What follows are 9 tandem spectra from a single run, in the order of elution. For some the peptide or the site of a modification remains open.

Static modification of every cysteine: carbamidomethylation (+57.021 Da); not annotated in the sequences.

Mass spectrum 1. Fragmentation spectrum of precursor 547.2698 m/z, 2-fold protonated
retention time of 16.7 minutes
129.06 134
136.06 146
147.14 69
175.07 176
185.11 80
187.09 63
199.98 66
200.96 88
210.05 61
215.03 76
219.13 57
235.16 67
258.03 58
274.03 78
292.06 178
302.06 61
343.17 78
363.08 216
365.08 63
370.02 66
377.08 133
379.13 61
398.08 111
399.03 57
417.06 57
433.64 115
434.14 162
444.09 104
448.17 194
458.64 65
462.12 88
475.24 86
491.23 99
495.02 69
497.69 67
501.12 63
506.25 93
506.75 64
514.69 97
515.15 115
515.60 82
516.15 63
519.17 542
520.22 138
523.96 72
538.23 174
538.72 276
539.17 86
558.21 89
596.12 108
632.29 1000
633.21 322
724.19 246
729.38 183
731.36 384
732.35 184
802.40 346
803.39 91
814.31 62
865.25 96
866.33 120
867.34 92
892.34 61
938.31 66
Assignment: GSM(ox)AVLAASDR (0.99)
Explained intensity: 54%; Bond coverage: 8 of 10; Observed mass: 1092.525 Da
Peak identities: 175.07 y1 | 274.03 b3-H2O | 292.06 b3 | 363.08 b4 | 377.08 y3 | 434.14 a5 | 444.09 b5-H2O | 448.17 y4 | 462.12 b5 | 475.24 y9^2 | 501.12 y5-H2O | 519.17 y5 | 520.22 y5 isotope | 538.23 precursor-H2O^2 | 632.29 y6 | 633.21 y6 isotope | 731.36 y7 | 732.35 y7 isotope | 802.40 y8 | 803.39 y8 isotope

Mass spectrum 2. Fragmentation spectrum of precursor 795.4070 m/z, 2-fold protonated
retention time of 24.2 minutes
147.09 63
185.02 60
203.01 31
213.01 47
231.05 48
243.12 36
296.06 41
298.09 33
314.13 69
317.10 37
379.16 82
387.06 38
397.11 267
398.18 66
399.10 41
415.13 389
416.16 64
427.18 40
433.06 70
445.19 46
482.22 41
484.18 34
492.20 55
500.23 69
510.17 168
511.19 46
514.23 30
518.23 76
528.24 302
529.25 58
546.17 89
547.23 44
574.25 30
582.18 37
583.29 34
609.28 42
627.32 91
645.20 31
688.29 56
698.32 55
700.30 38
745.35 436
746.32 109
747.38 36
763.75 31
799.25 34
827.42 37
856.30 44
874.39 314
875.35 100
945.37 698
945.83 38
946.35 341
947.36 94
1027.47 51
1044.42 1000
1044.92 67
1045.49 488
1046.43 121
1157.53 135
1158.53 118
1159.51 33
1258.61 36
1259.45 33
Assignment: ETTTIVAEGNEQAVK (0.99)
Explained intensity: 65%; Bond coverage: 12 of 14; Observed mass: 1588.799 Da
Peak identities: 147.09 y1 | 203.01 a2 | 213.01 b2-H2O | 231.05 b2 | 314.13 b3-H2O | 317.10 y3 | 415.13 b4-H2O | 416.16 b4-H2O isotope | 427.18 y4-H2O | 433.06 b4 | 445.19 y4 | 518.23 a5 | 528.24 b5-H2O | 529.25 b5-H2O isotope | 546.17 b5 | 574.25 y5 | 627.32 b6-H2O | 645.20 b6 | 688.29 y6 | 698.32 b7-H2O | 745.35 y7 | 746.32 y7 isotope | 827.42 b8-H2O | 856.30 y8-H2O | 874.39 y8 | 875.35 y8 isotope | 945.37 y9 | 1027.47 y10-NH3 | 1044.42 y10 | 1157.53 y11 | 1158.53 y11 isotope | 1258.61 y12 | 1259.45 y12 isotope

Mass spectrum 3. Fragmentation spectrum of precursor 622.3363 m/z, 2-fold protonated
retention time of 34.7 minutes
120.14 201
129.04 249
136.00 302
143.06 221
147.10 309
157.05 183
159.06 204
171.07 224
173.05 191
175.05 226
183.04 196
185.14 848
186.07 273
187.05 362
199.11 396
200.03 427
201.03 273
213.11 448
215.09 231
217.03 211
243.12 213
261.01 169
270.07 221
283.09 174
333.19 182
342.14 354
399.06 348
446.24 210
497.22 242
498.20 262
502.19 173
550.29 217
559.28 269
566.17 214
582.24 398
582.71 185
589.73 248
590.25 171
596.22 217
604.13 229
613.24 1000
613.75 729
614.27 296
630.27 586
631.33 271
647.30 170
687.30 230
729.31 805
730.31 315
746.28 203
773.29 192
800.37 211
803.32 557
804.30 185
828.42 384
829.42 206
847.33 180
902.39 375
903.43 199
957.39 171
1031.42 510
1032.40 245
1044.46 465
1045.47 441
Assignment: QASEVVALEAAR (0.99)
Explained intensity: 36%; Bond coverage: 8 of 11; Observed mass: 1242.658 Da
Peak identities: 157.05 y1-H2O | 175.05 y1 | 183.04 b2-NH3 | 200.03 b2 | 270.07 b3-NH3 | 399.06 b4-NH3 | 446.24 y4 | 497.22 b5-H2O | 498.20 b5-NH3 | 559.28 y5 | 596.22 b6-H2O | 613.24 precursor-H2O^2 | 630.27 y6 | 631.33 y6 isotope | 729.31 y7 | 730.31 y7 isotope | 828.42 y8 | 829.42 y8 isotope | 957.39 y9 | 1044.46 y10

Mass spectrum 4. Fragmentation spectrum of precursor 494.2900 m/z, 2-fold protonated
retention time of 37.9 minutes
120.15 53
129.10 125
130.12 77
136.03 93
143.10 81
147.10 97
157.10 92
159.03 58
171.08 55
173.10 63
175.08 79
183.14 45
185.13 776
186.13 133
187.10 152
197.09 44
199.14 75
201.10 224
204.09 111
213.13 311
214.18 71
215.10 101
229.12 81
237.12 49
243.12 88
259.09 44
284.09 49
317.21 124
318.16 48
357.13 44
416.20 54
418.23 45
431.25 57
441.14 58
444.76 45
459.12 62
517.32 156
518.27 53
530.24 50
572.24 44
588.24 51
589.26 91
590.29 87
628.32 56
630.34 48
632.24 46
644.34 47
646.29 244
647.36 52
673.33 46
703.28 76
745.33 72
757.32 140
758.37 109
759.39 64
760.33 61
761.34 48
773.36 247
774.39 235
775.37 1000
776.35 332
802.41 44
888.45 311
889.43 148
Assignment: unidentified
Observed mass: 986.565 Da

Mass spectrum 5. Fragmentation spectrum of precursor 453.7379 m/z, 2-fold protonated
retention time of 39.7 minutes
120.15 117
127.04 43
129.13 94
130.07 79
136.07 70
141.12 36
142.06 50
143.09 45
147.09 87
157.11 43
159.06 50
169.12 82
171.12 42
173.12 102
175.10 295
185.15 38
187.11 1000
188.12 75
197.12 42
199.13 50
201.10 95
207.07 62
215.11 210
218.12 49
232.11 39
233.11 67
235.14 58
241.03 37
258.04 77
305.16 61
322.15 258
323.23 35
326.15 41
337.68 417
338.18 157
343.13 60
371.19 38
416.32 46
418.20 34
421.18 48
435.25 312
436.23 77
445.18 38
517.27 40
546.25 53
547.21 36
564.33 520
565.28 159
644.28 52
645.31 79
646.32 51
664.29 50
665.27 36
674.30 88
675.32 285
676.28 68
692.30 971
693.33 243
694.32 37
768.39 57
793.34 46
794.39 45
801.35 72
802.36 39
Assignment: not identified
Observed mass: 905.461 Da

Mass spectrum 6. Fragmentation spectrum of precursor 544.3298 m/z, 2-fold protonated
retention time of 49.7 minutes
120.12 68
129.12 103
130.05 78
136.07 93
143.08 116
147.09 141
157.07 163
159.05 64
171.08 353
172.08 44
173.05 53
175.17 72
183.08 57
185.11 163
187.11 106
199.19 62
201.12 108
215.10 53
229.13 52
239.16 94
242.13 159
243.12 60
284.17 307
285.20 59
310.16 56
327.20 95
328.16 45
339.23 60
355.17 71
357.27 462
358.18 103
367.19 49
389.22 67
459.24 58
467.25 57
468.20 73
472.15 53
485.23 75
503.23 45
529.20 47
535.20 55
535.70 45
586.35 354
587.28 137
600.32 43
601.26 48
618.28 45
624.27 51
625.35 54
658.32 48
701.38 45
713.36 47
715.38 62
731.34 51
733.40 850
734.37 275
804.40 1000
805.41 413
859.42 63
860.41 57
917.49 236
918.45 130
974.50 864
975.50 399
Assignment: IGIAFTQPLK (0.99)
Explained intensity: 75%; Bond coverage: 7 of 9; Observed mass: 1086.645 Da
Peak identities: 120.12 imm F | 129.12 y1-H2O | 143.08 a2 | 147.09 y1 | 171.08 b2 | 242.13 y2-H2O | 284.17 b3 | 327.20 a4 | 339.23 y3-H2O | 355.17 b4 | 357.27 y3 | 358.18 y3 isotope | 367.19 y6^2 | 459.24 y8^2 | 467.25 y4-H2O | 468.20 y4-NH3 | 586.35 y5 | 587.28 y5 isotope | 713.36 b7-H2O | 715.38 y6-H2O | 731.34 b7 | 733.40 y6 | 734.37 y6 isotope | 804.40 y7 | 805.41 y7 isotope | 917.49 y8 | 918.45 y8 isotope | 974.50 y9 | 975.50 y9 isotope

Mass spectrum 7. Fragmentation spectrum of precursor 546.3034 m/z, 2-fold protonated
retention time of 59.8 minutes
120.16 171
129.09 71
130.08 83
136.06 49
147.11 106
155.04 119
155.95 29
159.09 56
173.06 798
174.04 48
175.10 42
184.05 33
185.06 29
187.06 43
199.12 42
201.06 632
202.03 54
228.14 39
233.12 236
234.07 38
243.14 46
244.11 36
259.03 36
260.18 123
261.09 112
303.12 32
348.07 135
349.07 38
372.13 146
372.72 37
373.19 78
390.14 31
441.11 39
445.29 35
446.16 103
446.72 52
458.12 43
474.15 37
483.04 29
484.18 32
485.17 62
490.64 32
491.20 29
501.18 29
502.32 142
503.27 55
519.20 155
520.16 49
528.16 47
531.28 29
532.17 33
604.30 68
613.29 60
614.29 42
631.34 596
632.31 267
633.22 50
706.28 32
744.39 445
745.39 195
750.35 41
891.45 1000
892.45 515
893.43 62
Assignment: AEFIEEILK (0.98)
Explained intensity: 69%; Bond coverage: 6 of 8; Observed mass: 1090.592 Da
Peak identities: 120.16 imm F | 129.09 y1-H2O | 130.08 y1-NH3 | 147.11 y1 | 173.06 a2 | 201.06 b2 | 260.18 y2 | 348.07 b3 | 372.72 y6^2 | 446.16 y7^2 | 502.32 y4 | 503.27 y4 isotope | 613.29 y5-H2O | 631.34 y5 | 632.31 y5 isotope | 744.39 y6 | 745.39 y6 isotope | 891.45 y7 | 892.45 y7 isotope

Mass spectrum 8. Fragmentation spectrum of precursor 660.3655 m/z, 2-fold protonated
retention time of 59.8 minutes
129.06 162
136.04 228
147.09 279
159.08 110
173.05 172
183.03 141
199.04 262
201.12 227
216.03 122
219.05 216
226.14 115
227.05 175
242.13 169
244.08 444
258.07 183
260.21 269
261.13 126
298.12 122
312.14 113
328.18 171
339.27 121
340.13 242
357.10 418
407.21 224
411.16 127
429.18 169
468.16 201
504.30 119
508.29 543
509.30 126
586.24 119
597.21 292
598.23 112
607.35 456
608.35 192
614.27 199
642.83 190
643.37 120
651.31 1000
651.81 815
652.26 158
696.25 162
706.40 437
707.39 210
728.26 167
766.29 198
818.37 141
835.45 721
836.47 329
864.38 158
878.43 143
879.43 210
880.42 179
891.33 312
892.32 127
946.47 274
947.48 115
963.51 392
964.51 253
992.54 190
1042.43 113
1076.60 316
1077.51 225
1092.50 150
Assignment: QDLQEVVTFLK (0.99)
Explained intensity: 62%; Bond coverage: 9 of 10; Observed mass: 1318.716 Da
Peak identities: 129.06 y1-H2O | 147.09 y1 | 216.03 a2 | 226.14 b2-H2O | 227.05 b2-NH3 | 242.13 y2-H2O | 244.08 b2 | 260.21 y2 | 340.13 b3-NH3 | 357.10 b3 | 407.21 y3 | 468.16 b4-NH3 | 508.29 y4 | 509.30 y4 isotope | 586.24 a5 | 597.21 b5-NH3 | 598.23 b5-NH3 isotope | 607.35 y5 | 608.35 y5 isotope | 614.27 b5 | 651.31 precursor-H2O^2 | 696.25 b6-NH3 | 706.40 y6 | 707.39 y6 isotope | 835.45 y7 | 836.47 y7 isotope | 946.47 y8-NH3 | 947.48 y8-NH3 isotope | 963.51 y8 | 964.51 y8 isotope | 1042.43 b9-H2O | 1076.60 y9 | 1077.51 y9 isotope

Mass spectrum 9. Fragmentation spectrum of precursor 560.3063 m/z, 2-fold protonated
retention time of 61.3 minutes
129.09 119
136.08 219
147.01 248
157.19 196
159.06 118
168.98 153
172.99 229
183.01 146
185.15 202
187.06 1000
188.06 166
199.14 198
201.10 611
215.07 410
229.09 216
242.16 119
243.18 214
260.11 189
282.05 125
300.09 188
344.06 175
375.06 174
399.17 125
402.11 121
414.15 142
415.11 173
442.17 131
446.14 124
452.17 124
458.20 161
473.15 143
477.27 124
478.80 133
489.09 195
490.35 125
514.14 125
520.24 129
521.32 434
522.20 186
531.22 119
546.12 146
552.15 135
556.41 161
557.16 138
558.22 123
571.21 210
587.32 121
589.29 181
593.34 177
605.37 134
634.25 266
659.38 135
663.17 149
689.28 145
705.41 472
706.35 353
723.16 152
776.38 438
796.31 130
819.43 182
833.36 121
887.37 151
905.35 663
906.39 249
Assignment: unidentified
Observed mass: 1118.598 Da

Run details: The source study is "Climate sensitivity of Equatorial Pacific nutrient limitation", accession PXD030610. Recorded for this sample: organism: marine plankton community; material: filtered near-surface seawater particles. Peptides were generated by digestion with trypsin. Mass spectrometer: Orbitrap Fusion. Low-resolution MS/MS; allow 0.5 m/z on fragment masses.